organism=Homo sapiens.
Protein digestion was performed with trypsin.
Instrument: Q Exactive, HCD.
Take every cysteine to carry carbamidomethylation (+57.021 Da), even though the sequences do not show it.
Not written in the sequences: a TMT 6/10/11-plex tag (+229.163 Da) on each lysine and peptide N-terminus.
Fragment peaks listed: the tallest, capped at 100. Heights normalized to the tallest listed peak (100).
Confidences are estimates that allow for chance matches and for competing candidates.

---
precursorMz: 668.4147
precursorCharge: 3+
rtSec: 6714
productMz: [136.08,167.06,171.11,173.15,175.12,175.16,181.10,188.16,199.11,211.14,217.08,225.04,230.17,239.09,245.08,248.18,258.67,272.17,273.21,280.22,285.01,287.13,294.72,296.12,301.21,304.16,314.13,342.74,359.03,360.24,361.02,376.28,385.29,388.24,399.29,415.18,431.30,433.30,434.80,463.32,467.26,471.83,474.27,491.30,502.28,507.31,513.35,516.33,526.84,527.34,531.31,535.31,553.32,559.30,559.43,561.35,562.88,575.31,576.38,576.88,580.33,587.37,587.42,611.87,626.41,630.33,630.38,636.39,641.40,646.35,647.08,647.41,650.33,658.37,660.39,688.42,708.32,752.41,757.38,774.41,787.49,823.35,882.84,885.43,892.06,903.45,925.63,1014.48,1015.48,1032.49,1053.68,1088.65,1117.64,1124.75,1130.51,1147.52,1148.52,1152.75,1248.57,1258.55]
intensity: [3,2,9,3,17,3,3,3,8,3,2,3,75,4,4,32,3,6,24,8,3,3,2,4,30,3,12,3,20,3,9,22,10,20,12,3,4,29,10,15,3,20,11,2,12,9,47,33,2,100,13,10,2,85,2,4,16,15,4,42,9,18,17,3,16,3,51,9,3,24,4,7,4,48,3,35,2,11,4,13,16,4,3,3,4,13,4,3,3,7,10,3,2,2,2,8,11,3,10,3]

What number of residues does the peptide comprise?
Peptide length = 13 residues.

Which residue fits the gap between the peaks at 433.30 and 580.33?
The spacing comes out at 147.03. That corresponds to methionine (M) with oxidation, residue mass 147.04.

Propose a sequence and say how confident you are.
KPIAGQVVTAM(ox)GK
Posterior probability: 99%
Also possible: none

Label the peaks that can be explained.
376.28 -> y1, 433.30 -> y2, 580.33 -> y3, 752.41 -> y5, 587.42 -> b1, 342.74 -> b2^2, 399.29 -> b3^2, 434.80 -> b4^2, 925.63 -> b5, 463.32 -> b5^2, 1053.68 -> b6, 527.34 -> b6^2, 1152.75 -> b7, 576.88 -> b7^2, 626.41 -> b8^2, 516.33 -> y3-CH4SO, 587.37 -> y4-CH4SO, 688.42 -> y5-CH4SO, 787.49 -> y6-CH4SO, 467.26 -> y7-NH3^2, 559.43 -> a1, 1124.75 -> a7, 647.08 -> parent-CH4SO^3, 230.17 -> tag ion, 647.41 -> parent-CH4SO^3 iso1

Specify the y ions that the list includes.
y1, y2, y3 and y5.

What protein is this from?
Paxillin (PXN, P49023), residues 363 to 375.